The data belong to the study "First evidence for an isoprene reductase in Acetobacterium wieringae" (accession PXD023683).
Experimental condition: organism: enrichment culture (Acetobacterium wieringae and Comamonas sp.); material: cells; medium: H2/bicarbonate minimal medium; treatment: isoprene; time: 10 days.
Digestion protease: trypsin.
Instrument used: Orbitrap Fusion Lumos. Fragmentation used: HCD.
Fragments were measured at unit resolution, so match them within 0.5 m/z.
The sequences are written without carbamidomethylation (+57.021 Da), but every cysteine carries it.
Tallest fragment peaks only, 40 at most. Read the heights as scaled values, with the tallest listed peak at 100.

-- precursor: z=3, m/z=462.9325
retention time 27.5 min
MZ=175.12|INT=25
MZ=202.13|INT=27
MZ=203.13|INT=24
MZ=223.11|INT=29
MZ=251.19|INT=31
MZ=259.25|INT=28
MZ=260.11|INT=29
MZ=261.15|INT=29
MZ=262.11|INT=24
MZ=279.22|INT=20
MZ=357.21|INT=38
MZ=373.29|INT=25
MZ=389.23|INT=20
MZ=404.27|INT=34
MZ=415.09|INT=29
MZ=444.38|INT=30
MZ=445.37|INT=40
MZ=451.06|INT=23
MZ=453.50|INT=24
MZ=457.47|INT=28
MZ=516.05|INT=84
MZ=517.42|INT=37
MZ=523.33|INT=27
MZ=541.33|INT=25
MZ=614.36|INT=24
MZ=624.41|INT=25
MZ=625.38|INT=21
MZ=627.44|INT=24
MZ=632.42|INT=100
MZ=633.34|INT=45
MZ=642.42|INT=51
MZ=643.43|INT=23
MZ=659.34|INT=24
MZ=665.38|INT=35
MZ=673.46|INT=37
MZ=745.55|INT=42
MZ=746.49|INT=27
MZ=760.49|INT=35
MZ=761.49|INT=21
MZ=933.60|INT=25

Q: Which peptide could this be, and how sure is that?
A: KIDPSTLDLKEK
Confidence: very strong
Could also be: -

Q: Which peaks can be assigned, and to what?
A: y4++ or y2-NH3 = 259.25; b3 = 357.21; y6++ = 373.29; y3 = 404.27; y9++ = 516.05; y4 = 517.42; b5-H2O = 523.33; b5 = 541.33; y5-H2O = 614.36; b6-H2O = 624.41; y5 = 632.42; y5 isotope = 633.34; b6 = 642.42; b6 isotope = 643.43; y6 = 745.55; y6 isotope = 746.49; y8 = 933.60

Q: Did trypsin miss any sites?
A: 2 skipped, after K1 and K10.

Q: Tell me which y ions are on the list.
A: y3, y4, y5, y6, y8 and y9.

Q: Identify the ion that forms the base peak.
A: What appears at m/z 632.42 is y5, namely the last 5 residues (DLKEK), charge 1+.

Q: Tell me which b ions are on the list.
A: b3, b5 and b6.